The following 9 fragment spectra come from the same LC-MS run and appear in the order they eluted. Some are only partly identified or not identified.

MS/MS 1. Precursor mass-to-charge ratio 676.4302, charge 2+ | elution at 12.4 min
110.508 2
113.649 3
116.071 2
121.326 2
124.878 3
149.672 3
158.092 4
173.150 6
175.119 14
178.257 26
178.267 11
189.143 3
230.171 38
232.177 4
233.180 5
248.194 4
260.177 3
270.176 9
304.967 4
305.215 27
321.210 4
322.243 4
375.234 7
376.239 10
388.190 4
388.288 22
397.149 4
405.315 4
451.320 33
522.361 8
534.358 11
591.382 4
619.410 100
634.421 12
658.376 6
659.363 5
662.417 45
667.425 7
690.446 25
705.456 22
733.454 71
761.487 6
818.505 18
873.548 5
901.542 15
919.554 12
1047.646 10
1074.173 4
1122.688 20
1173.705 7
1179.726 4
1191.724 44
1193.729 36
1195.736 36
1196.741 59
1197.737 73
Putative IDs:
1. K(tmtpro)TGAAPAK(tmtpro) (prob. 85%)
2. (tmtpro)-KTGAAPAK(tmtpro) (prob. 10%)
Same sequence; the site is what is uncertain.
PTMs: a TMTpro tag on K1 and a TMTpro tag on K8
Formula: C48[13C]14H108N12[15N]4O16
Intensity explained: 46%
Taxon: Mus musculus
Peak labels for the first candidate:
y1	451.320
y2	522.361
y3	619.410
y4	690.446
y5	761.487
y6	818.505
y7	919.554
b2	534.358
b3	591.382
b4	662.417
b5	733.454
b7	901.542
a1	405.315
a4	634.421
a5	705.456
a7	873.548
prec-H2O++	667.425
whole tag	305.215

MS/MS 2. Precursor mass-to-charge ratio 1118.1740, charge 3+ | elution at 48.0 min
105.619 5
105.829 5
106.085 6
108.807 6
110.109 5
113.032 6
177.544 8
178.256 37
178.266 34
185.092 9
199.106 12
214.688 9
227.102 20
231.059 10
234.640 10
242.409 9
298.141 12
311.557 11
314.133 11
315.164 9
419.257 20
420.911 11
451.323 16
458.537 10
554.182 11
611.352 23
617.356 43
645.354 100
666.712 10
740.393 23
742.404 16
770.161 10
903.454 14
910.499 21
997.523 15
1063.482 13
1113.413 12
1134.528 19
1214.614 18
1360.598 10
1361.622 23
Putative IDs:
1. (tmtpro)-GGPEPPASSEM(ox)DDNSLSPEAC(cam)YEC(cam)K(tmtpro) at M+1 (prob. 95%)
PTMs: a TMTpro tag on the N-terminus, oxidation on M11, carbamidomethylation on C21, carbamidomethylation on C24 and a TMTpro tag on K25
Formula: C126[13C]14H217N31[15N]4O53S3
Intensity explained: 62%
Taxon: Mus musculus
Peak labels:
y1	451.323
y2	611.352
y3	740.393
y4	903.454
y5	1063.482
y6	1134.528
y8	1360.598
b2	419.257
b4	645.354
b5	742.404
b7	910.499
b8	997.523
a4	617.356
SP internal	185.092
PE-CO internal	199.106
PE internal	227.102
DD internal	231.059
PEA internal	298.141
SPE internal	314.133
NSL internal	315.164

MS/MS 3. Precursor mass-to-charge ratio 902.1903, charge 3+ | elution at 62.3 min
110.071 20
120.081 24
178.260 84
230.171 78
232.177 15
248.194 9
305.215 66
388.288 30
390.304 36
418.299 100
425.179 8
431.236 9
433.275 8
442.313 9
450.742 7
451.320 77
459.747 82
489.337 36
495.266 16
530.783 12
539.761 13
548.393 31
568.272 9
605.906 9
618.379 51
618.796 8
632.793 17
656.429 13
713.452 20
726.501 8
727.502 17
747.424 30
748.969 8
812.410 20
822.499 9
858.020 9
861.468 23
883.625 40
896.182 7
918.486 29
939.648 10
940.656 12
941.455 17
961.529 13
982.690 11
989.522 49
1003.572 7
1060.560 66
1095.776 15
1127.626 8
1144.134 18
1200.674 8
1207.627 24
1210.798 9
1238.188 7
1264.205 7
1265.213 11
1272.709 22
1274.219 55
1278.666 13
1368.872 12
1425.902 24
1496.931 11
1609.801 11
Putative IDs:
1. (tmtpro)-IAEENGAAFAGGTDLVK(tmtpro)K(tmtpro) at M+1 (prob. 99%)
PTMs: a TMTpro tag on the N-terminus, a TMTpro tag on K17 and a TMTpro tag on K18
Formula: C102[13C]21H202N24[15N]6O36
Intensity explained: 57%
Taxon: Mus musculus
Peak labels:
y1	451.320
y2	883.625
y2++	442.313
y3	982.690
y4	1095.776
y4++	548.393
y5	1210.798
y5++	605.906
y6++	656.429
y7	1368.872
y8	1425.902
y8++	713.452
y9	1496.931
y9++	748.969
y10++	822.499
y11++	858.020
b1	418.299
b2	489.337
b3	618.379
b4	747.424
b5	861.468
b6	918.486
b7	989.522
b8	1060.560
b9	1207.627
b10	1278.666
a1	390.304
a7	961.529
prec-NH3+++	896.182
immonium F	120.081
whole tag	305.215

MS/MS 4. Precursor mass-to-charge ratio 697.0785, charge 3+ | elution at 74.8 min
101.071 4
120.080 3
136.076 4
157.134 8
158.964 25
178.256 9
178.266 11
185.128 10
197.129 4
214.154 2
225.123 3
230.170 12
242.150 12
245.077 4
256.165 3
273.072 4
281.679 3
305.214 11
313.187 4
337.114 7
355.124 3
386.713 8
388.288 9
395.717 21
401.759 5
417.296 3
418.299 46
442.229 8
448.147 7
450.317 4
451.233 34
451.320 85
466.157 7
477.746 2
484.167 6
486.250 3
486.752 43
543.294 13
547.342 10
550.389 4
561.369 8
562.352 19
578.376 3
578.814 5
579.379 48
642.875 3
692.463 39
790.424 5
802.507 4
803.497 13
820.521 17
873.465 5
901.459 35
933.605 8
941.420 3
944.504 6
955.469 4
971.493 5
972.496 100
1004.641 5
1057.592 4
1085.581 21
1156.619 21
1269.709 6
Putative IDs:
1. (tmtpro)-IED(-h2o)EQALALQLQK(tmtpro) (prob. 50%)
2. (tmtpro)-IEDE(-h2o)QALALQLQK(tmtpro) (prob. 35%)
Same sequence; the site is what is uncertain.
Taxon: Mus musculus
Peak labels for the first candidate:
y1	451.320
y2	579.379
y3	692.463
y4	820.521
y5	933.605
y6	1004.641
b1	418.299
b2	547.342
b5	901.459
b6	972.496
b7	1085.581
b8	1156.619
b9	1269.709
y2-H2O	561.369
y2-NH3	562.352
y2-NH3++	281.679
y4-H2O	802.507
y4-NH3	803.497
b6-NH3	955.469
a5	873.465
a6	944.504
a7	1057.592
AL-CO internal	157.134
AL internal	185.128
LQ-CO internal	214.154
LQ internal	242.150
ALA internal	256.165
QAL internal	313.187
D(-h2o)EQ-H2O internal	337.114
D(-h2o)EQ internal	355.124
EQAL internal	442.229
ED(-h2o)EQ internal	484.167
immonium Q	101.071
whole tag	305.214

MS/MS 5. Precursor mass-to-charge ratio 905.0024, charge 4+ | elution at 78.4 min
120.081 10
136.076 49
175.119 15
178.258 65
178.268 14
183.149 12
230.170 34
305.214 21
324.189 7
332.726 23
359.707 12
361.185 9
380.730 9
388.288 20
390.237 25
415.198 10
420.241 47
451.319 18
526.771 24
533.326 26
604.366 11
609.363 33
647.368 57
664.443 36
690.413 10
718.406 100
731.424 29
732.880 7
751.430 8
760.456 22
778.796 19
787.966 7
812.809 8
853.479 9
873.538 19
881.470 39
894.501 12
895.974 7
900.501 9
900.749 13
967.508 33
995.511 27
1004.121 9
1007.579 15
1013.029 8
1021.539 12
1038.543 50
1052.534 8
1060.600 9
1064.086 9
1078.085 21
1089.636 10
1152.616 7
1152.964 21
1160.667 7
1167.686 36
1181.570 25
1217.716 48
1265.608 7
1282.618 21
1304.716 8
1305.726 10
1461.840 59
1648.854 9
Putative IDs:
1. (tmtpro)-DINAYNGETPTEK(tmtpro)LPFPIIDDK(tmtpro)GR at M+1 (prob. 99%)
PTMs: a TMTpro tag on the N-terminus, a TMTpro tag on K13 and a TMTpro tag on K22
Formula: C144[13C]21H262N34[15N]6O49
Intensity explained: 67%
Taxon: Mus musculus
Peak labels:
y1	175.119
y3	664.443
y3++	332.726
y4++	390.237
y5	894.501
y6	1007.579
y8	1217.716
y8++	609.363
y10	1461.840
y10++	731.424
y11++	787.966
y12++	1004.121
y15++	1167.686
y15+++	778.796
b1	420.241
b2	533.326
b3	647.368
b4	718.406
b5	881.470
b6	995.511
b7	1052.534
b8	1181.570
b9	1282.618
b13++	1021.539
b14++	1078.085
b9-NH3	1265.608
b13-NH3++	1013.029
a4	690.413
a5	853.479
prec-NH3++++	900.501
PTEK(tmtpro) internal	760.456
PTEK(tmtpro)L internal	873.538
immonium F	120.081
immonium Y	136.076
whole tag	305.214
prec-NH3++++ M+1	900.749

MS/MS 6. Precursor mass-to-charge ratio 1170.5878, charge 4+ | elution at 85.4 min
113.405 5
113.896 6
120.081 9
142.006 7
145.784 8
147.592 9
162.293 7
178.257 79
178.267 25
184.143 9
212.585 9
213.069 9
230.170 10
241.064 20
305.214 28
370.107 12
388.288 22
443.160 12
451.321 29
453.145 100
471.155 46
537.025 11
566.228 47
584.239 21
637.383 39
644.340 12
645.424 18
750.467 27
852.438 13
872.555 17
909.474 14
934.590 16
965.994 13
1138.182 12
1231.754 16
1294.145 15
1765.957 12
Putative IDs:
1. (tmtpro)-LGGLVQPHDGQC(cam)HLNEANEYTASNQMDYPSLALLGEK(tmtpro) at M+1 (prob. 80%)
Peak labels:
y1	451.321
y3	637.383
y4	750.467
y6	934.590
y9	1231.754
b4	645.424
b6	872.555
b13++	852.438
b15++	965.994
b15+++	644.340
whole tag	305.214

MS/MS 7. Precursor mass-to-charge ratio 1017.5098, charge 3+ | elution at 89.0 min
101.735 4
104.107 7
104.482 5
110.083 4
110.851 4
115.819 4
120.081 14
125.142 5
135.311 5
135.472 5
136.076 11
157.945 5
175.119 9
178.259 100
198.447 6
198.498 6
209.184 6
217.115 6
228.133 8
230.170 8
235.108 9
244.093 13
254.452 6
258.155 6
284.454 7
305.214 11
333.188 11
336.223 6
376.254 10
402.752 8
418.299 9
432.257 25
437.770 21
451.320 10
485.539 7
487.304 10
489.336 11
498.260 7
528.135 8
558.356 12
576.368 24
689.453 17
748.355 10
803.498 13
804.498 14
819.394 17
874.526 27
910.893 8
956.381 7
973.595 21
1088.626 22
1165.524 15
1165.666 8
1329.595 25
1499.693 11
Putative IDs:
1. (tmtpro)-ALSLNAVDFQDAGIYSC(cam)VASNDVGTR at M+3 (prob. 95%)
PTMs: a TMTpro tag on the N-terminus and carbamidomethylation on C17
Formula: C124[13C]7H208N34[15N]2O45S
Intensity explained: 48%
Taxon: Mus musculus
Peak labels:
y1	175.119
y3	333.188
y4	432.257
y7	748.355
y8	819.394
y11	1165.524
b1	376.254
b2	489.336
b3	576.368
b4	689.453
b5	803.498
b6	874.526
b7	973.595
b8	1088.626
y2-H2O	258.155
b3-H2O	558.356
LN internal	228.133
QD internal	244.093
immonium F	120.081
immonium Y	136.076
whole tag	305.214
b5 M+1	804.498

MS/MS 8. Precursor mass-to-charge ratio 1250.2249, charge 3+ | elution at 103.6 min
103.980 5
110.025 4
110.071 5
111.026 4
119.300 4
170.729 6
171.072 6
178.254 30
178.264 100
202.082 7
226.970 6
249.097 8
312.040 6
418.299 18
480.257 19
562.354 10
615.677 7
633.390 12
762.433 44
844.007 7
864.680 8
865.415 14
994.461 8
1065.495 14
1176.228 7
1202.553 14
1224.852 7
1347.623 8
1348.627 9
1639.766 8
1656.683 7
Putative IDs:
1. (tmtpro)-LSGAEPDDEEYQEFEEMLEHAEAAQDFASR at M+1 (prob. 85%)
PTMs: a TMTpro tag on the N-terminus
Formula: C154[13C]7H236N38[15N]2O61S
Intensity explained: 44%
Taxon: Mus musculus
Peak labels:
y4	480.257
y8	865.415
y9	994.461
y10	1065.495
y11	1202.553
b1	418.299
b3	562.354
b4	633.390
b5	762.433
b10	1347.623
y29-H2O++	1656.683
immonium H	110.071
b10 M+1	1348.627

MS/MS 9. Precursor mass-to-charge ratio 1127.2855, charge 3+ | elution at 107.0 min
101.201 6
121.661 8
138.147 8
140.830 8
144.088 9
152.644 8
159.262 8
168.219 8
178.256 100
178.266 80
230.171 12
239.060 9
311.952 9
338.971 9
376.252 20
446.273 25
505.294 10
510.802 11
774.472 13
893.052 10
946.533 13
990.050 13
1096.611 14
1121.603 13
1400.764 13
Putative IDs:
1. (tmtpro)-AEIGVIEGDK(tmtpro)EAASPGLMTVLQDTLGR at M+1 (prob. 55%)
Peak labels:
y4	446.273
y13	1400.764
b1	376.252
b2	505.294
b5	774.472
b13++	946.533
b14++	990.050

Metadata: Derived from Mus musculus. Sample details: material: heart. Enzyme: trypsin. These are HCD spectra acquired on Orbitrap Fusion Lumos.